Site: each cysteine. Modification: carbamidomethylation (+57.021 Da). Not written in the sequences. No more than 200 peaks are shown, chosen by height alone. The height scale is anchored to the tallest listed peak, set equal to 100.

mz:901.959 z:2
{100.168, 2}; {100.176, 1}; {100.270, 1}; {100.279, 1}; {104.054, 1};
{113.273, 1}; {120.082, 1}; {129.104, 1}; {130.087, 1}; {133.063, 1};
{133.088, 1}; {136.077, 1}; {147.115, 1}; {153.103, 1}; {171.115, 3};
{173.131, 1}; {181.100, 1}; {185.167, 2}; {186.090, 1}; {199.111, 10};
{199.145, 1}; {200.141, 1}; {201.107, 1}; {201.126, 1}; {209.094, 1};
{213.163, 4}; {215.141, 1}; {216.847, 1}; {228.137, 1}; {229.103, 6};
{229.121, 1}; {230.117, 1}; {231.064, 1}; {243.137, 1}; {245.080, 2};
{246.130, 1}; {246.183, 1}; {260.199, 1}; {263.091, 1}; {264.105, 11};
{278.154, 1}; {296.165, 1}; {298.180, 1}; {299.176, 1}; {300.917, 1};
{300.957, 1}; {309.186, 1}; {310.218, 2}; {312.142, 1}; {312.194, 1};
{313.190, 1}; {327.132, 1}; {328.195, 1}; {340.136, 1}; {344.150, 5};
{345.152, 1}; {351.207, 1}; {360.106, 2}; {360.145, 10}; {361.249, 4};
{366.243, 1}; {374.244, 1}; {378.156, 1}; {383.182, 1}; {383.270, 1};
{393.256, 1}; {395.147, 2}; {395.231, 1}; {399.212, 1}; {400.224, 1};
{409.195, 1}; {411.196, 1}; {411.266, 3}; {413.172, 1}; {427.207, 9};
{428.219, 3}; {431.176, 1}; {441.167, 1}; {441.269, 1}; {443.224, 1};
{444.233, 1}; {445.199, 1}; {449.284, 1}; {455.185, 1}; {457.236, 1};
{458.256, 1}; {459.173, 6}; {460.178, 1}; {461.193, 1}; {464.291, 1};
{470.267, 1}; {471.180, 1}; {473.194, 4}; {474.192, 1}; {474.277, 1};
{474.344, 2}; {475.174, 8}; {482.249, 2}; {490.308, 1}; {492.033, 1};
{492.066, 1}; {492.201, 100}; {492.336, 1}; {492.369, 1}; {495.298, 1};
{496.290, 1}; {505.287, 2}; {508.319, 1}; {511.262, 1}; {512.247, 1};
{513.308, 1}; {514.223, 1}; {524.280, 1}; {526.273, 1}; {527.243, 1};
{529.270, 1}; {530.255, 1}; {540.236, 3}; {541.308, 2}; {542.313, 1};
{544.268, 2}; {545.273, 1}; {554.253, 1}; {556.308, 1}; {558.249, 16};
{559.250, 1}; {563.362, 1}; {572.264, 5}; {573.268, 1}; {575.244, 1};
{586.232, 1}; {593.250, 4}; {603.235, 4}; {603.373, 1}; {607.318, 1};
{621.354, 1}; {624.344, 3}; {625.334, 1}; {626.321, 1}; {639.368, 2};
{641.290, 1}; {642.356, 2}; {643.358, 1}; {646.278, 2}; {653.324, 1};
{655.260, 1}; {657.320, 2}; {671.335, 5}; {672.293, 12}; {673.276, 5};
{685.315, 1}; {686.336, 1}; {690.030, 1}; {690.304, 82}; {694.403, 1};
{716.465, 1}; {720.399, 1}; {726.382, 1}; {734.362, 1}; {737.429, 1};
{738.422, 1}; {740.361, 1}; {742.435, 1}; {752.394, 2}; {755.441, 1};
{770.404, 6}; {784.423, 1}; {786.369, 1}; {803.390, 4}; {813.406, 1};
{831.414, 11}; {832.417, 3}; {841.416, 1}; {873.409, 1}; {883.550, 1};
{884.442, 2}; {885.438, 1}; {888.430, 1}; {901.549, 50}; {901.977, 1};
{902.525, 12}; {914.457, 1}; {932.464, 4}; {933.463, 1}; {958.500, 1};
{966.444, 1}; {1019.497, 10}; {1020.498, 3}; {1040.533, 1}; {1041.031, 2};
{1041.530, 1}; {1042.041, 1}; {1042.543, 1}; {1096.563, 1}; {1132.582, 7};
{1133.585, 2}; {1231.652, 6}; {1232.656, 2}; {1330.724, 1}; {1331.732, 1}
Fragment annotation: 147.115 = y1+ +K | 246.183 = y2+ +V | 374.244 = y3+ +Q | 505.287 = y4+ +M | 734.362 = y7+ +GGD | 831.414 = y8+ +P | 932.464 = y9+ +T | 1019.497 = y10+ +S | 1132.582 = y11+ +I | 1231.652 = y12+ +V | 1330.724 = y13+ +V | 229.121 = b2+ +ID | 344.150 = b3+ +D | 473.194 = b4+ +E | 572.264 = b5+ +V | 671.335 = b6+ +V | 784.423 = b7+ +I | 129.104 = y1-H2O+ | 130.087 = y1-NH3+ | 813.406 = y8-H2O+ | 914.457 = y9-H2O+ | 607.318 = y12-H2O++ | 455.185 = b4-H2O+ | 554.253 = b5-H2O+ | 653.324 = b6-H2O+ | 201.126 = a2+ | 445.199 = a4+ | 544.268 = a5+ | 104.054 = imm(M) | 345.152 = b3+ 13C | 545.273 = a5+ 13C | 573.268 = b5+ 13C | 832.417 = y8+ 13C | 933.463 = y9+ 13C | 1020.498 = y10+ 13C | 1133.585 = y11+ 13C | 1232.656 = y12+ 13C | 1331.732 = y13+ 13C
Interpretation: IDDEVVISTPGGDMQVK, probability 0.90
Formula: C76H127N19O29S
Intensity explained: 15%
Bond coverage: 13 of 16
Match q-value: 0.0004
Observed mass: 1801.903 Da

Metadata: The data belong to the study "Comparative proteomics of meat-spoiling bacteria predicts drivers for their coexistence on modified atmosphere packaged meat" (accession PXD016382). Experimental condition: material: bacterial cells; medium: meat simulation medium; time: exponential growth phase. The peptides result from digestion with trypsin. Fragmentation: HCD; instrument: Q Exactive HF-X.